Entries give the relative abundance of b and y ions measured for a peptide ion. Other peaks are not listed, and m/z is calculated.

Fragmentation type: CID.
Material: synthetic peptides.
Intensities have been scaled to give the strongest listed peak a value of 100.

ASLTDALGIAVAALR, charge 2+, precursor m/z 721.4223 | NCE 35
272.160 (rel. int. 1) <b3>
288.203 (rel. int. 8) <y2>
357.237 (rel. int. 1) <y7++>
359.240 (rel. int. 25) <y3>
373.208 (rel. int. 2) <b4>
430.277 (rel. int. 37) <y4>
442.290 (rel. int. 1) <y9++>
488.235 (rel. int. 4) <b5>
529.346 (rel. int. 39) <y5>
535.322 (rel. int. 1) <y11++>
559.272 (rel. int. 9) <b6>
585.846 (rel. int. 34) <y12++>
600.383 (rel. int. 57) <y6>
642.388 (rel. int. 3) <y13++>
672.356 (rel. int. 32) <b7>
713.467 (rel. int. 24) <y7>
729.378 (rel. int. 4) <b8>
770.488 (rel. int. 100) <y8>
842.462 (rel. int. 26) <b9>
883.572 (rel. int. 20) <y9>
913.499 (rel. int. 25) <b10>
954.609 (rel. int. 10) <y10>
1012.567 (rel. int. 21) <b11>
1069.636 (rel. int. 9) <y11>
1083.604 (rel. int. 22) <b12>
1154.642 (rel. int. 7) <b13>
1170.684 (rel. int. 6) <y12>
1267.726 (rel. int. 7) <b14>
1283.768 (rel. int. 1) <y13>

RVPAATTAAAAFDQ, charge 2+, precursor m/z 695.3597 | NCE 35
256.177 (rel. int. 12) <b2>
262.103 (rel. int. 9) <y2>
349.203 (rel. int. 1) <b7++>
353.230 (rel. int. 2) <b3>
384.722 (rel. int. 5) <b8++>
409.172 (rel. int. 25) <y3>
420.240 (rel. int. 11) <b9++>
424.267 (rel. int. 10) <b4>
455.759 (rel. int. 49) <b10++>
480.209 (rel. int. 25) <y4>
491.277 (rel. int. 72) <b11++>
495.304 (rel. int. 13) <b5>
551.246 (rel. int. 23) <y5>
564.812 (rel. int. 54) <b12++>
596.352 (rel. int. 22) <b6>
622.283 (rel. int. 94) <y6>
622.325 (rel. int. 94) <b13++>
697.399 (rel. int. 1) <b7>
768.436 (rel. int. 34) <b8>
794.368 (rel. int. 6) <y8>
839.473 (rel. int. 52) <b9>
895.416 (rel. int. 7) <y9>
910.510 (rel. int. 85) <b10>
966.453 (rel. int. 4) <y10>
981.548 (rel. int. 100) <b11>
1037.490 (rel. int. 1) <y11>
1128.616 (rel. int. 33) <b12>
1134.543 (rel. int. 16) <y12>
1233.611 (rel. int. 1) <y13>
1243.643 (rel. int. 26) <b13>

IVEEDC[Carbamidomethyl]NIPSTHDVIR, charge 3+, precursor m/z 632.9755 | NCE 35
213.160 (rel. int. 33) <b2>
288.203 (rel. int. 2) <y2>
342.202 (rel. int. 11) <b3>
387.271 (rel. int. 12) <y3>
414.222 (rel. int. 3) <y7++>
462.749 (rel. int. 100) <y8++>
471.245 (rel. int. 5) <b4>
502.298 (rel. int. 7) <y4>
519.291 (rel. int. 12) <y9++>
576.312 (rel. int. 11) <y10++>
586.272 (rel. int. 11) <b5>
639.357 (rel. int. 4) <y5>
656.327 (rel. int. 42) <y11++>
698.314 (rel. int. 1) <b12++>
740.405 (rel. int. 2) <y6>
746.303 (rel. int. 3) <b6>
778.362 (rel. int. 98) <y13++>
805.362 (rel. int. 1) <b14++>
827.437 (rel. int. 6) <y7>
860.345 (rel. int. 9) <b7>
892.418 (rel. int. 78) <y15++>
924.490 (rel. int. 33) <y8>
973.430 (rel. int. 18) <b8>
1037.574 (rel. int. 1) <y9>
1151.617 (rel. int. 1) <y10>
1311.647 (rel. int. 1) <y11>

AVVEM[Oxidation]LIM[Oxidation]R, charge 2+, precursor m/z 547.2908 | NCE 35
171.113 (rel. int. 6) <b2>
175.119 (rel. int. 8) <y1>
270.181 (rel. int. 8) <b3>
322.154 (rel. int. 21) <y2>
348.183 (rel. int. 2) <y5++>
399.224 (rel. int. 6) <b4>
412.704 (rel. int. 5) <y6++>
435.238 (rel. int. 20) <y3>
462.238 (rel. int. 100) <y7++>
511.772 (rel. int. 3) <y8++>
548.323 (rel. int. 1) <y4>
659.343 (rel. int. 11) <b6>
695.358 (rel. int. 25) <y5>
772.427 (rel. int. 14) <b7>
824.400 (rel. int. 32) <y6>
919.463 (rel. int. 14) <b8>
923.469 (rel. int. 26) <y7>
1022.537 (rel. int. 1) <y8>

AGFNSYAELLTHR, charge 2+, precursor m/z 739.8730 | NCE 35
276.134 (rel. int. 2) <b3>
312.178 (rel. int. 13) <y2>
390.177 (rel. int. 5) <b4>
413.226 (rel. int. 52) <y3>
420.240 (rel. int. 1) <y7++>
477.209 (rel. int. 6) <b5>
501.772 (rel. int. 4) <y8++>
526.310 (rel. int. 48) <y4>
545.288 (rel. int. 7) <y9++>
602.309 (rel. int. 30) <y10++>
639.394 (rel. int. 45) <y5>
640.273 (rel. int. 17) <b6>
652.817 (rel. int. 1) <b12++>
675.844 (rel. int. 33) <y11++>
704.354 (rel. int. 10) <y12++>
711.310 (rel. int. 9) <b7>
768.436 (rel. int. 54) <y6>
839.473 (rel. int. 100) <y7>
840.352 (rel. int. 37) <b8>
953.436 (rel. int. 10) <b9>
1002.537 (rel. int. 54) <y8>
1066.520 (rel. int. 11) <b10>
1089.569 (rel. int. 35) <y9>
1167.568 (rel. int. 3) <b11>
1203.612 (rel. int. 10) <y10>
1304.627 (rel. int. 6) <b12>
1350.680 (rel. int. 1) <y11>
1407.702 (rel. int. 1) <y12>

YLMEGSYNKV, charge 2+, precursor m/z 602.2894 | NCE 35
246.181 (rel. int. 5) <y2>
277.155 (rel. int. 45) <b2>
305.663 (rel. int. 1) <y5++>
334.174 (rel. int. 1) <y6++>
360.224 (rel. int. 5) <y3>
398.695 (rel. int. 1) <y7++>
408.195 (rel. int. 12) <b3>
464.216 (rel. int. 15) <y8++>
520.758 (rel. int. 4) <y9++>
523.287 (rel. int. 7) <y4>
537.238 (rel. int. 23) <b4>
543.750 (rel. int. 27) <b9++>
594.259 (rel. int. 18) <b5>
610.320 (rel. int. 5) <y5>
667.341 (rel. int. 43) <y6>
681.291 (rel. int. 13) <b6>
796.384 (rel. int. 38) <y7>
844.355 (rel. int. 6) <b7>
927.424 (rel. int. 100) <y8>
958.398 (rel. int. 15) <b8>
1040.508 (rel. int. 5) <y9>
1086.492 (rel. int. 8) <b9>

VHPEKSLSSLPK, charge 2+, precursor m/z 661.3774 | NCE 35
237.135 (rel. int. 26) <b2>
244.166 (rel. int. 3) <y2>
322.703 (rel. int. 1) <y6++>
334.187 (rel. int. 1) <b3>
339.682 (rel. int. 1) <b6++>
357.250 (rel. int. 1) <y3>
366.219 (rel. int. 1) <y7++>
396.224 (rel. int. 1) <b7++>
430.266 (rel. int. 1) <y8++>
439.740 (rel. int. 1) <b8++>
444.282 (rel. int. 1) <y4>
463.230 (rel. int. 1) <b4>
483.256 (rel. int. 1) <b9++>
494.787 (rel. int. 1) <y9++>
531.314 (rel. int. 2) <y5>
539.798 (rel. int. 2) <b10++>
543.314 (rel. int. 22) <y10++>
588.325 (rel. int. 9) <b11++>
591.325 (rel. int. 1) <b5>
611.843 (rel. int. 4) <y11++>
644.398 (rel. int. 5) <y6>
678.357 (rel. int. 1) <b6>
731.430 (rel. int. 3) <y7>
791.441 (rel. int. 1) <b7>
859.525 (rel. int. 3) <y8>
878.473 (rel. int. 1) <b8>
965.505 (rel. int. 1) <b9>
988.567 (rel. int. 1) <y9>
1078.589 (rel. int. 6) <b10>
1085.620 (rel. int. 100) <y10>
1175.642 (rel. int. 1) <b11>

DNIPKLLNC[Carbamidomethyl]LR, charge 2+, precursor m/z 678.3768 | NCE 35
230.077 (rel. int. 10) <b2>
288.203 (rel. int. 1) <y2>
338.184 (rel. int. 1) <y5++>
341.200 (rel. int. 1) <b6++>
343.161 (rel. int. 2) <b3>
440.214 (rel. int. 1) <b4>
448.234 (rel. int. 2) <y3>
458.773 (rel. int. 4) <y7++>
507.300 (rel. int. 100) <y8++>
534.779 (rel. int. 1) <b9++>
562.277 (rel. int. 9) <y4>
563.842 (rel. int. 6) <y9++>
568.309 (rel. int. 1) <b5>
591.321 (rel. int. 1) <b10++>
620.863 (rel. int. 37) <y10++>
675.361 (rel. int. 1) <y5>
681.393 (rel. int. 1) <b6>
788.445 (rel. int. 23) <y6>
794.477 (rel. int. 2) <b7>
908.520 (rel. int. 1) <b8>
916.540 (rel. int. 5) <y7>
1013.592 (rel. int. 56) <y8>
1068.551 (rel. int. 1) <b9>
1126.677 (rel. int. 1) <y9>
1181.635 (rel. int. 1) <b10>

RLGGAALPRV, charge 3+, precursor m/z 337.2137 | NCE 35
118.086 (rel. int. 1) <y1>
164.111 (rel. int. 1) <b3++>
186.124 (rel. int. 7) <y3++>
228.140 (rel. int. 1) <b5++>
242.666 (rel. int. 6) <y4++>
263.658 (rel. int. 7) <b6++>
270.192 (rel. int. 1) <b2>
274.187 (rel. int. 1) <y2>
278.184 (rel. int. 4) <y5++>
313.703 (rel. int. 1) <y6++>
320.200 (rel. int. 69) <b7++>
342.214 (rel. int. 1) <y7++>
370.724 (rel. int. 1) <y8++>
371.240 (rel. int. 100) <y3>
384.235 (rel. int. 1) <b4>
427.266 (rel. int. 1) <y9++>
446.777 (rel. int. 1) <b9++>
455.272 (rel. int. 8) <b5>
484.324 (rel. int. 7) <y4>
526.310 (rel. int. 37) <b6>
555.361 (rel. int. 2) <y5>
639.394 (rel. int. 2) <b7>

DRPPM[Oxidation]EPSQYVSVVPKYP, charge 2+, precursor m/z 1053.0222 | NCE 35
369.188 (rel. int. 1) <b3>
407.229 (rel. int. 1) <y3>
504.282 (rel. int. 16) <y4>
526.295 (rel. int. 1) <y9++>
527.735 (rel. int. 1) <b9++>
590.324 (rel. int. 1) <y10++>
603.350 (rel. int. 3) <y5>
609.266 (rel. int. 1) <b10++>
613.276 (rel. int. 1) <b5>
658.801 (rel. int. 3) <b11++>
682.366 (rel. int. 1) <y12++>
702.317 (rel. int. 3) <b12++>
702.419 (rel. int. 3) <y6>
742.319 (rel. int. 7) <b6>
751.851 (rel. int. 4) <b13++>
789.451 (rel. int. 1) <y7>
801.385 (rel. int. 7) <b14++>
820.405 (rel. int. 1) <y14++>
839.372 (rel. int. 1) <b7>
849.911 (rel. int. 1) <b15++>
868.932 (rel. int. 1) <y15++>
888.519 (rel. int. 1) <y8>
913.959 (rel. int. 1) <b16++>
917.458 (rel. int. 1) <y16++>
926.404 (rel. int. 1) <b8>
995.491 (rel. int. 100) <b17++>
995.509 (rel. int. 100) <y17++>
1054.462 (rel. int. 1) <b9>
1179.641 (rel. int. 1) <y10>
1217.526 (rel. int. 2) <b10>
1266.673 (rel. int. 1) <y11>
1316.594 (rel. int. 4) <b11>
1363.726 (rel. int. 2) <y12>
1403.626 (rel. int. 1) <b12>
1492.768 (rel. int. 1) <y13>
1502.694 (rel. int. 9) <b13>
1601.763 (rel. int. 53) <b14>
1639.804 (rel. int. 1) <y14>
1698.816 (rel. int. 1) <b15>
1736.856 (rel. int. 1) <y15>
1826.911 (rel. int. 1) <b16>
1833.909 (rel. int. 1) <y16>